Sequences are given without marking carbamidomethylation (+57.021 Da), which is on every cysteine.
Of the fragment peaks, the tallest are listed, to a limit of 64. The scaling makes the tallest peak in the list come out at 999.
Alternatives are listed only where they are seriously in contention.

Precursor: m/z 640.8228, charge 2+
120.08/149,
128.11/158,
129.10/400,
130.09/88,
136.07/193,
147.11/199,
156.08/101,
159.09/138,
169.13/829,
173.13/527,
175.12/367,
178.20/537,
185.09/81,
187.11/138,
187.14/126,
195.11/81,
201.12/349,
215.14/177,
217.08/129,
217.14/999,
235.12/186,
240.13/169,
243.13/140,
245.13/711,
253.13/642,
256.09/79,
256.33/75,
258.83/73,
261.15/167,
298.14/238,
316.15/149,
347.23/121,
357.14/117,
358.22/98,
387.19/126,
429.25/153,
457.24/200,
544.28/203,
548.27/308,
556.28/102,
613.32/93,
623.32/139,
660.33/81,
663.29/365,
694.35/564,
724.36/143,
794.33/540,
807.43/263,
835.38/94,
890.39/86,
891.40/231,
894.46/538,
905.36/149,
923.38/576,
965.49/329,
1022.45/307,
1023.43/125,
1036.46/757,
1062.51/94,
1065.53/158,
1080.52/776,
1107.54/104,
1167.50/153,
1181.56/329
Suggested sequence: VTDASISMESLK - 99%
PTMs: none
Theoretical neutral mass: 1279.6330 Da
Precursor error: -1.5 ppm
Share of listed intensity explained: 30%
Bond coverage: 8 of 11
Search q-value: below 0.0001
Protein match: Protein hinderin (KIAA1328, Q86T90)
Organism: Homo sapiens
Precursor neutral mass: 1279.631 Da
Matched peaks:
120.08/149 = none,
128.11/158 = none,
129.10/400 = y1-H2O,
130.09/88 = y1-NH3,
136.07/193 = none,
147.11/199 = y1,
156.08/101 = none,
159.09/138 = none,
169.13/829 = none,
173.13/527 = a2,
175.12/367 = none,
178.20/537 = none,
185.09/81 = none,
187.11/138 = none,
187.14/126 = none,
195.11/81 = none,
201.12/349 = b2,
215.14/177 = none,
217.08/129 = none,
217.14/999 = none,
235.12/186 = none,
240.13/169 = none,
243.13/140 = none,
245.13/711 = none,
253.13/642 = none,
256.09/79 = none,
256.33/75 = none,
258.83/73 = none,
261.15/167 = none,
298.14/238 = b3-H2O,
316.15/149 = b3,
347.23/121 = y3,
357.14/117 = none,
358.22/98 = none,
387.19/126 = b4,
429.25/153 = none,
457.24/200 = none,
544.28/203 = none,
548.27/308 = none,
556.28/102 = none,
613.32/93 = none,
623.32/139 = none,
660.33/81 = none,
663.29/365 = none,
694.35/564 = y6,
724.36/143 = none,
794.33/540 = none,
807.43/263 = y7,
835.38/94 = none,
890.39/86 = none,
891.40/231 = none,
894.46/538 = y8,
905.36/149 = none,
923.38/576 = none,
965.49/329 = y9,
1022.45/307 = none,
1023.43/125 = none,
1036.46/757 = none,
1062.51/94 = y10-H2O,
1065.53/158 = none,
1080.52/776 = y10,
1107.54/104 = none,
1167.50/153 = none,
1181.56/329 = y11
Probable second peptide in the scan: LMIEMDGTENK (2+), giving b2 245.13, y2 261.15, b3 358.22, y5 548.27, y6 663.29, y7 794.33, y8 923.38, y9 1036.46, y10 1167.50

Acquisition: The sample under study is from Homo sapiens. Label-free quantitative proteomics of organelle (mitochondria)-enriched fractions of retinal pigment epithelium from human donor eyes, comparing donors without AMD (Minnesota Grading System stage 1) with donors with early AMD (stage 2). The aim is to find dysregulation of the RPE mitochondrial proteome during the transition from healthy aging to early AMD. Recorded for this sample: material: retinal pigment epithelium, organelle-enriched fraction; clinical group: no AMD (Minnesota Grading System stage 1). Peptides were generated by digestion with trypsin. Instrument | Orbitrap Fusion Lumos.